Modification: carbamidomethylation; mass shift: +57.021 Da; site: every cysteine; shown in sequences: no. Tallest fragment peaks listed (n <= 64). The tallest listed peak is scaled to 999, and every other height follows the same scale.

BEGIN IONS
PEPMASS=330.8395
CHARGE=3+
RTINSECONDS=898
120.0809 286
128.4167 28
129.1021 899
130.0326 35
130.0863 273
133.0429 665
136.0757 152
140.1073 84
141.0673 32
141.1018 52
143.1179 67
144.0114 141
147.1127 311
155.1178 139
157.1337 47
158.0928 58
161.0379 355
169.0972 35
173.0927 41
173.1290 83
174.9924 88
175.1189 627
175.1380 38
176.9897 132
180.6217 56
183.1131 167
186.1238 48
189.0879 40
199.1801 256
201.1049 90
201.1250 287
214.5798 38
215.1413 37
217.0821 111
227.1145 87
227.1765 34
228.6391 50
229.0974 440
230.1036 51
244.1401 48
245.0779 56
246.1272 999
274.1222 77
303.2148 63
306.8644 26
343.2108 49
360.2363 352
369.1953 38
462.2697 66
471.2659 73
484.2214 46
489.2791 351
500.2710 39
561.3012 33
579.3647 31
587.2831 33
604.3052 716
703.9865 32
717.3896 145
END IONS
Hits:
1. CILDEGKR (very high, 99%)
Modifications: only the fixed ones; Elemental formula: C40H71N13O14S; Calculated monoisotopic mass: 989.4964 Da; Intensity explained: 50%; Bonds covered: 6 of 7; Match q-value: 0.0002; Observed mass: 989.497 Da; Residues whose order the peaks leave open: C1-I2
Fragment annotation:
ion	m/z
a1	133.0429
y1-NH3	158.0928
y1	175.1189
y3^2	180.6217
internal GK	186.1238
internal IL-CO	199.1801
internal DE-CO	217.0821
internal IL	227.1765
internal DE	245.0779
a2	246.1272
b2	274.1222
y2	303.2148
y3-NH3	343.2108
y3	360.2363
b3-H2O	369.1953
y4-H2O	471.2659
b4-H2O	484.2214
y4	489.2791
y5-NH3	587.2831
y5	604.3052
y6	717.3896

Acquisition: The enzyme used for digestion was trypsin. The measurements used Q Exactive HF as the mass spectrometer and HCD for fragmentation.